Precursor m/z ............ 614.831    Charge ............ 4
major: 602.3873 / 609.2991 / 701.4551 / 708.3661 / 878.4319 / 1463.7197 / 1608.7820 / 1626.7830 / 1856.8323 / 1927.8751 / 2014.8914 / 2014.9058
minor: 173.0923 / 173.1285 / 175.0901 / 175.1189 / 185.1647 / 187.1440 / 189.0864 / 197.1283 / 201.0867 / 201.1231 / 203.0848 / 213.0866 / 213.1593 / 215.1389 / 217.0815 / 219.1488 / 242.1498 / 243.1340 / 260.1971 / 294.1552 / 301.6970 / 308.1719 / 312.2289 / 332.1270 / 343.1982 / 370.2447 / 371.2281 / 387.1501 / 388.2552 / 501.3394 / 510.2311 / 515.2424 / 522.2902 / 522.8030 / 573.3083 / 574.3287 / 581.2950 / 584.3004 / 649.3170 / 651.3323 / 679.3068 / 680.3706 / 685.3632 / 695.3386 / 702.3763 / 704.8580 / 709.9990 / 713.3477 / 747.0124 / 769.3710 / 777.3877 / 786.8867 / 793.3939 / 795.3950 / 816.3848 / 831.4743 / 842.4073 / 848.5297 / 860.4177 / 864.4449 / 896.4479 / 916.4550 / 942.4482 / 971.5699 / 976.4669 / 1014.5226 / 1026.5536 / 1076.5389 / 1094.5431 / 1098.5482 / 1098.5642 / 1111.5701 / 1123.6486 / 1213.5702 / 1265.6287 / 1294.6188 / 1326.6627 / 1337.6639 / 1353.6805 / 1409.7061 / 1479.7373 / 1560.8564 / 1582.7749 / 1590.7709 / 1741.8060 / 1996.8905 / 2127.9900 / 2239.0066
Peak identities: y2 = 260.1971; y3 = 388.2552; y4 = 501.3394; y5 = 602.3873; y5^2+ = 301.6970; y6 = 701.4551; y7 = 848.5297; y14 = 1560.8564; b2 = 217.0815; b4 = 510.2311; b5 = 609.2991; b6 = 708.3661; b7 = 795.3950; b8 = 896.4479; b10 = 1094.5431; b12 = 1337.6639; b13^2+ = 704.8580; b14 = 1479.7373; b15 = 1608.7820; b16^2+ = 878.4319; y3-18 = 370.2447; y3-17 = 371.2281; b7-18 = 777.3877; b10-18 = 1076.5389; b15-18 = 1590.7709; a2 = 189.0864; a6 = 680.3706; int. TIQ = 343.1982; int. DAAE = 387.1501; int. PTKDAA = 584.3004
Peptide call: SEVH[Carbamidomethyl]VVSTPTKDAAEFVTIQLK
Conf.: 70%
Also possible: none of these - 30%
Neutral mass: 2455.295 Da

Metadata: The origin of the sample is Nematostella vectensis. The digesting enzyme was trypsin. Measurements were performed with Q Exactive as the instrument. These are deconvoluted peaks, so an ion of higher charge, the precursor included, can appear at its 1+ m/z.